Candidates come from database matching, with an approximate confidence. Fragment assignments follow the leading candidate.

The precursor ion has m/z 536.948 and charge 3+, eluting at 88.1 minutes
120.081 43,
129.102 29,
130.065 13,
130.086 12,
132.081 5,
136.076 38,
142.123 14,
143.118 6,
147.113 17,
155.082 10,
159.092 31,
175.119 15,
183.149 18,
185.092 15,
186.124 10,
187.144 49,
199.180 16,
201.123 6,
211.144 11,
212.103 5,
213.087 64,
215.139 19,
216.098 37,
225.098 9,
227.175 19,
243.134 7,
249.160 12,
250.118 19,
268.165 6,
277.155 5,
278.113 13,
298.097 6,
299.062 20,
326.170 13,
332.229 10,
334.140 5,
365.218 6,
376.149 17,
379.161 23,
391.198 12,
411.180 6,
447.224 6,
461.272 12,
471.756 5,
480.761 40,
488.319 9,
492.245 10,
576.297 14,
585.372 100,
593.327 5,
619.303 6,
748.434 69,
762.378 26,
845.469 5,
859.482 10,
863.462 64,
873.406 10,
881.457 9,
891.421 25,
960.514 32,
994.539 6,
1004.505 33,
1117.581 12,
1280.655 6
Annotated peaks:
ion	m/z
y(1)-H2O	129.102
y(1)-NH3	130.086
immonium Y	136.076
y(1)	147.113
immonium W	159.092
a(2)	187.144
b(2)	215.139
y(3)	332.229
int(TNY)	379.161
int(NYL)	391.198
y(4)	461.272
b(4)	492.245
y(5)	576.297
y(6)	762.378
y(7)-H2O	873.406
y(7)	891.421
y(8)	1004.505
y(9)	1117.581
y(10)	1280.655
Best match: ITNYLLEWDEGKK
Estimated confidence: confident, 99%
Backbone bonds with an ion: 10 of 12
Protein's organism: Dicentrarchus labrax
Order taken from the database: I1-T2, G11-K12

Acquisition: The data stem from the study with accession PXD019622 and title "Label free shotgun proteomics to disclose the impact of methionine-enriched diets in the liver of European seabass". Species of origin: Dicentrarchus labrax. The protease here was trypsin. Data were collected on Q Exactive.